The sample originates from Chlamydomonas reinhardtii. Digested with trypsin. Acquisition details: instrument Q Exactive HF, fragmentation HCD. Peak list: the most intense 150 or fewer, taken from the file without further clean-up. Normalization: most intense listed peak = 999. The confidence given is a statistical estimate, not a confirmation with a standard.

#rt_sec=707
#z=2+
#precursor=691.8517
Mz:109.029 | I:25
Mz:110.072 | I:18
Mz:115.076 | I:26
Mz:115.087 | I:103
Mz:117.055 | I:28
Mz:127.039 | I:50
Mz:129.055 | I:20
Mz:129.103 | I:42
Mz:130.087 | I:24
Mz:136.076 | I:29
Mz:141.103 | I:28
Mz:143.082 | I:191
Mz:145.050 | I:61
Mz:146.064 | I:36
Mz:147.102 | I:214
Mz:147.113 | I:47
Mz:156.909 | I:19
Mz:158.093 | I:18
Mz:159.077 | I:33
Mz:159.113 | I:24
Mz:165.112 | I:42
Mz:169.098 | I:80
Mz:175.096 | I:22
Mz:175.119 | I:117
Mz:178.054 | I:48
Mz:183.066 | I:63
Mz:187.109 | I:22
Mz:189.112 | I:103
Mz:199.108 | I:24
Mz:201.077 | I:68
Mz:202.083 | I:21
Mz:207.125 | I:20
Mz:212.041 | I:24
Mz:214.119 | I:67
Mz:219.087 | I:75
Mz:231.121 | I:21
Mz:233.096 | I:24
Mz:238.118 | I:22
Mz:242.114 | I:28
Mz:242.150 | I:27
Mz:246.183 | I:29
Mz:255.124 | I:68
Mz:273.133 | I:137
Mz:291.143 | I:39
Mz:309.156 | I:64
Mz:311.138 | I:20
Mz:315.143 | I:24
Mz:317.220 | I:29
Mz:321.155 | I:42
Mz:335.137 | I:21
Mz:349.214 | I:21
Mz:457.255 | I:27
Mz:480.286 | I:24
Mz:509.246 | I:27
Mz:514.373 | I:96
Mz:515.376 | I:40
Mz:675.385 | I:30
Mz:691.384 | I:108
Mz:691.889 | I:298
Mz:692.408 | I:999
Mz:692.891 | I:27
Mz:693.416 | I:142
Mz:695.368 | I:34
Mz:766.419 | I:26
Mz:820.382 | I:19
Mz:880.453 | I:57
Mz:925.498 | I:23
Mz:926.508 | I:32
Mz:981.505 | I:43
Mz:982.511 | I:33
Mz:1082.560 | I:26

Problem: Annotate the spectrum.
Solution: y1 +K 147.113; y2 +V 246.183; y3 +A 317.220; y4 +Y 480.286; y6 +NT 695.368; y7 +A 766.419; y8 +N 880.453; y9 +T 981.505; y10 +T 1082.560; b2 +AA 143.082; b3 +A 214.119; y1-H2O 129.103; y1-NH3 130.087; a2 115.087; immonium Y 136.076; y9 iso1 982.511

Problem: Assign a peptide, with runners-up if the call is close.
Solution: AAASTTNANTYAVK (confident, 99%)

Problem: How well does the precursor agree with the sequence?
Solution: m/z (calc) = 691.8492; error = +3.7 ppm.